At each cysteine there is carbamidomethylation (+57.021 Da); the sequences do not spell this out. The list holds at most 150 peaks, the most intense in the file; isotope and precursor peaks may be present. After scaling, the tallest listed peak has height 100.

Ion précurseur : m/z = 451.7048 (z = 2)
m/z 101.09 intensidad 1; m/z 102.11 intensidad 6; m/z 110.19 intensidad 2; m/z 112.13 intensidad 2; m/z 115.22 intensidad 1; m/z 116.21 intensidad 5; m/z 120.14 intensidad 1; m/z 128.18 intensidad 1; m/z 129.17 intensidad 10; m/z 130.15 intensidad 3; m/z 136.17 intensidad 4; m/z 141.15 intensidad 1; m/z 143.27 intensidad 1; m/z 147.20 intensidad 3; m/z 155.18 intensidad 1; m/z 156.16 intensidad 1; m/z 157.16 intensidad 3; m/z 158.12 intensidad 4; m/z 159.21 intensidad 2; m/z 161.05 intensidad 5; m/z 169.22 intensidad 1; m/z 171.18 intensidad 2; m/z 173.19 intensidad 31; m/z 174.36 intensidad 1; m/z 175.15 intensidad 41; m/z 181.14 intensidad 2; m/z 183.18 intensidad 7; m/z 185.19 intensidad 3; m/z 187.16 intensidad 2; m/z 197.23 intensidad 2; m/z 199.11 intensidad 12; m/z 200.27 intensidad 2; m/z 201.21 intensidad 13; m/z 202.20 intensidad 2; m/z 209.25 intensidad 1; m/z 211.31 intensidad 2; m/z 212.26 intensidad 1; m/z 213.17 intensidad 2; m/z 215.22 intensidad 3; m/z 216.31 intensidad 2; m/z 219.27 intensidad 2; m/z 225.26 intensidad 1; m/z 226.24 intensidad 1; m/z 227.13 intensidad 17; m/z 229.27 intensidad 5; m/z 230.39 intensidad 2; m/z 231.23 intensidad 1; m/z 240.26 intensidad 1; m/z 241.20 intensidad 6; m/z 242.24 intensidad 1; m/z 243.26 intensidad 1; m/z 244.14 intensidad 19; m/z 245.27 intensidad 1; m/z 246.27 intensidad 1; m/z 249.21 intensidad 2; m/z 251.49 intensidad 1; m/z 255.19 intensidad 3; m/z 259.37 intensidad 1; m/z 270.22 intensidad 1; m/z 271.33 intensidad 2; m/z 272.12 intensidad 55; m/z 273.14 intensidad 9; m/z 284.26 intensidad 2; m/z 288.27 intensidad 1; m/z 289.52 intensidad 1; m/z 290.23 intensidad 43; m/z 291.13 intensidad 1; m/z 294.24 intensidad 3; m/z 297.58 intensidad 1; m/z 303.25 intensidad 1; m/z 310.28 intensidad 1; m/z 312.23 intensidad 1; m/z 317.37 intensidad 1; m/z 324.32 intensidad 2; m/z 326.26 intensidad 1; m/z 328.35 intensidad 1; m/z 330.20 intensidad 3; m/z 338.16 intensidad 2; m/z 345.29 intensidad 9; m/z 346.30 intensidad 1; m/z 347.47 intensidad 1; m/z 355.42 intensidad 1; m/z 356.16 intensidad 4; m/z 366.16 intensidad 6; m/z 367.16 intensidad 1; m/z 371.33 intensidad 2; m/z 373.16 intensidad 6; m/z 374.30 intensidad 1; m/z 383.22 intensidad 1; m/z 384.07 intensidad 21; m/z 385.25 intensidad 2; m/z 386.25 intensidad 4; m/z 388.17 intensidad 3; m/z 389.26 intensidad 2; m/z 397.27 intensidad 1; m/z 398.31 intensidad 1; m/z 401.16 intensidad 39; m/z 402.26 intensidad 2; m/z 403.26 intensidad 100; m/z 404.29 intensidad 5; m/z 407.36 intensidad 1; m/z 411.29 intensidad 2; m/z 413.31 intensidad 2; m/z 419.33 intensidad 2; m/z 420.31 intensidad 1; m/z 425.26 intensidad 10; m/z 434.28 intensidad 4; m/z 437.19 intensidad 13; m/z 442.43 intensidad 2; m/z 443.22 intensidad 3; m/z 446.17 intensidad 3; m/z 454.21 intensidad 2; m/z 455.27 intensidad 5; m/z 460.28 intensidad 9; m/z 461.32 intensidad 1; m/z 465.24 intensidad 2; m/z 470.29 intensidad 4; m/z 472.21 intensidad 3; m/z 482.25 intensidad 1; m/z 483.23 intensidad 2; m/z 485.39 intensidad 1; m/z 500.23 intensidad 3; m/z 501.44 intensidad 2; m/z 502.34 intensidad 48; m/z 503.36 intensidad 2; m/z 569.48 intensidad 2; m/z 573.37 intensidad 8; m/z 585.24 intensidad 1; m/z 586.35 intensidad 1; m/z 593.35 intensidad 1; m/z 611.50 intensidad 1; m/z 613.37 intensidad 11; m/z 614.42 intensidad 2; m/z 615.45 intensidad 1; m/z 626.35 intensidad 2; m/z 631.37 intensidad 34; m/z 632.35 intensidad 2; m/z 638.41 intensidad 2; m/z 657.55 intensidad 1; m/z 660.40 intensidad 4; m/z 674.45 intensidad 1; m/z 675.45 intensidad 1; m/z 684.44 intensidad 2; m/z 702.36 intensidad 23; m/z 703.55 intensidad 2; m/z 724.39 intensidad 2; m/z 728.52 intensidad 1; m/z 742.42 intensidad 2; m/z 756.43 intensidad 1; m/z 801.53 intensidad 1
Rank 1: CQ[Ammonia-loss]EVIDR
Assignment confidence: moderate, 75%
Ions assigned:
403.26,y3
272.12,b2
502.34,y4
290.23,y2
175.15,y1
401.16,b3
631.37,y5
384.07,b3-NH3
244.14,a2
613.37,b5 or y5-H2O
373.16,a3
404.29,y3 iso1
158.12,y1-NH3
386.25,y3-NH3
157.16,y1-H2O
472.21,a4
500.23,b4
255.19,b2-NH3
503.36,y4 iso1
402.26,b3 iso1
632.35,y5 iso1

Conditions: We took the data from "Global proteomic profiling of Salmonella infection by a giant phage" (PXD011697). Sample details: organism: Salmonella enterica serovar Typhimurium; material: cells; medium: M9CA medium with glucose. Protease used: trypsin. Instrument for these spectra: Orbitrap Fusion Lumos. Low-resolution MS/MS; allow 0.5 m/z on fragment masses.